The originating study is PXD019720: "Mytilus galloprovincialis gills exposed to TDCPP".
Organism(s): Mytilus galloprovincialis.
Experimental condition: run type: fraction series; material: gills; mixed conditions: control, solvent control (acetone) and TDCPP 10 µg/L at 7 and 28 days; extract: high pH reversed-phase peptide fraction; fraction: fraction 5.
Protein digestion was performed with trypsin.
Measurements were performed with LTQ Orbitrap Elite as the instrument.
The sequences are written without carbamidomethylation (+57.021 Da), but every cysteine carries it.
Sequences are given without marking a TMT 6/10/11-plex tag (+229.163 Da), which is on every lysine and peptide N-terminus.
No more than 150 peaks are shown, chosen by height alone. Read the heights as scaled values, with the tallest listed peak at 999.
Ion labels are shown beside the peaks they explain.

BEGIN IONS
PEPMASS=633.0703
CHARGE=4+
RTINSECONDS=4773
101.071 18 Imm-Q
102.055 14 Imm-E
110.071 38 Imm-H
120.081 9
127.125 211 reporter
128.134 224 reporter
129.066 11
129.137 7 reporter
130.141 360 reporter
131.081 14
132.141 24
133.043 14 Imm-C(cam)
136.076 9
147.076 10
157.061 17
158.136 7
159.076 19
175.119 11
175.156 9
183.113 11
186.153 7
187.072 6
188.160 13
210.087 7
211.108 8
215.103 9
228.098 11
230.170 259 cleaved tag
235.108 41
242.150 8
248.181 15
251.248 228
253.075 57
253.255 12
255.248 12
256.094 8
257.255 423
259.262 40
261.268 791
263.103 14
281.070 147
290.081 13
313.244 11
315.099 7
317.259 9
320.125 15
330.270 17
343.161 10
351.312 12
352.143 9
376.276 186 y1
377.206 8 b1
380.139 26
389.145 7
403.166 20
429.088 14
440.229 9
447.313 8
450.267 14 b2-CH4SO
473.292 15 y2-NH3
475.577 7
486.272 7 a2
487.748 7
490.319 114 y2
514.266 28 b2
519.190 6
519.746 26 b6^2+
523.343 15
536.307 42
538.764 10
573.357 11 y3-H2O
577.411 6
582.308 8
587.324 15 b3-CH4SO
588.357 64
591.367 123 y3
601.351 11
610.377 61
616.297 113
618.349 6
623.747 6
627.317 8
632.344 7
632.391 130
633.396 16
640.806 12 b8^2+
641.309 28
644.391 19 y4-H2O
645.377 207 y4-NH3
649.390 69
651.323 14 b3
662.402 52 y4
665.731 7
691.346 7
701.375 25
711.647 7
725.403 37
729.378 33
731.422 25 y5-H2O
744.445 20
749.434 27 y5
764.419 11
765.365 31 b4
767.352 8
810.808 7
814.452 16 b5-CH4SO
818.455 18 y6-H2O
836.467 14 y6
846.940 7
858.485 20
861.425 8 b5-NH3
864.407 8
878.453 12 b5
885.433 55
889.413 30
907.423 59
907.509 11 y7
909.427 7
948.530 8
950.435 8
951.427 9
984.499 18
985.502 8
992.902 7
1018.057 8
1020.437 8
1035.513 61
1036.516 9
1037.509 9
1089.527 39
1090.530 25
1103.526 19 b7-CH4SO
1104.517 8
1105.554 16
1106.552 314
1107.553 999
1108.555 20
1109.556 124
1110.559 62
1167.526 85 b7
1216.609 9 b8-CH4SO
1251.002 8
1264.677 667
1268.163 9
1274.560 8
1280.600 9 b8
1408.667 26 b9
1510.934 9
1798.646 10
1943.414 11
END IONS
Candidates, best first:
1. M[+15.9949]HHNLCELQVDASSATNK, near certain, 99%
Modified residues: oxidation on M1
Chemical formula: C99[13C]8H175N29[15N]2O35S2
Calculated mass: 2528.2517 Da
Share of listed intensity explained: 29%
Protein: NTR domain-containing protein (MGAL_10B092205A, A0A8B6BPL4)
Position in protein: 123-140
Taxon: Mytilus galloprovincialis
Neutral mass: 2528.252 Da
Residues whose order the peaks leave open: V10-D11